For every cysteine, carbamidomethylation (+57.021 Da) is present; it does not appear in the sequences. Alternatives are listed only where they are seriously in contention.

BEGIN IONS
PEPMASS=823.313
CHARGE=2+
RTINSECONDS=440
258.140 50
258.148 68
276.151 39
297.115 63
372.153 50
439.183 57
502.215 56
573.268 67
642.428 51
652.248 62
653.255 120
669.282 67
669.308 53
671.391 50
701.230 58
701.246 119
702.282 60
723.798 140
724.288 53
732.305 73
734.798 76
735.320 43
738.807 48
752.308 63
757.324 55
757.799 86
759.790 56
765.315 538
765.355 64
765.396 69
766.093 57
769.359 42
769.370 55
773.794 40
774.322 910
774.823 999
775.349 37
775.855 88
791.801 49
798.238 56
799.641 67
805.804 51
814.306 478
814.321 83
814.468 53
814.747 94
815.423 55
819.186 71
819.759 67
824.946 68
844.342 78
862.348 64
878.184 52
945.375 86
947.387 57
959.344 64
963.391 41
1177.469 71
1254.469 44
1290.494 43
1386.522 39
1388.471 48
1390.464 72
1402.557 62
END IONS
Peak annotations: y2 at 276.151; y5 at 701.246; y11 at 1388.471; b2 at 258.148; b4 at 502.215; b8 at 945.375; y6-H3PO4 at 732.305; y11-H3PO4 at 1290.494; b6-H2O at 669.282; parent-H3PO4²⁺ at 774.322; parent-H2O²⁺ at 814.306; parent-H3PO4²⁺+i at 774.823
Peptide call: EKDEANEES[Phospho]EEEK, probability 90%
Chemical formula: C61H97N16O35P | Monoisotopic mass: 1644.6040 Da | Intensity explained: 45% | Protein match: Protein FAM161A (FAM161A, Q3B820) | Position in protein: 642-654 | Organism: Homo sapiens | Measured neutral mass: 1644.611 Da

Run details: The material is from Homo sapiens. Sample conditions: strain: HEK293T; material: cell lysate; extract: TiO2 phosphopeptide enrichment; genotype: GFP only (control). The peptides come from proteins digested with trypsin.